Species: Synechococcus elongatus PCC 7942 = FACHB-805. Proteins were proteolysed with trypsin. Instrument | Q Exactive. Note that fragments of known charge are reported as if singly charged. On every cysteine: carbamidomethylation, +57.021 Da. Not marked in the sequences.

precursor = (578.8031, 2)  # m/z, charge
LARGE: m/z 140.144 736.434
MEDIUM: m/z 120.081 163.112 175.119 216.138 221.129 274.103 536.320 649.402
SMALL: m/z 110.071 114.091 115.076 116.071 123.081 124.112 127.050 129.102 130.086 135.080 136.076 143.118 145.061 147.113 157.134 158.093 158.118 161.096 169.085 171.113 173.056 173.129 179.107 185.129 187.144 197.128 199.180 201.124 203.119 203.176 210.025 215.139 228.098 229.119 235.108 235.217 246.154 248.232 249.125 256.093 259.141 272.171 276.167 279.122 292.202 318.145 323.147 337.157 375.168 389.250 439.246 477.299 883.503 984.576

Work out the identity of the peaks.
175.119 y1, 276.167 y2, 389.250 y3, 536.320 y4, 649.402 y5, 736.434 y6, 883.503 y7, 173.056 b2, 274.103 b3, 158.093 y1-NH3, 259.141 y2-NH3, 256.093 b3-H2O, 145.061 a2, 120.081 imm(F)

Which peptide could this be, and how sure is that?
GDTFSIFLTR [confident]

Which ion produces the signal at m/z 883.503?
The ion y7 gives the peak at m/z 883.503; it corresponds to the last 7 residues (FSIFLTR), charge 1+.

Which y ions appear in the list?
y1, y2, y3, y4, y5, y6 and y7.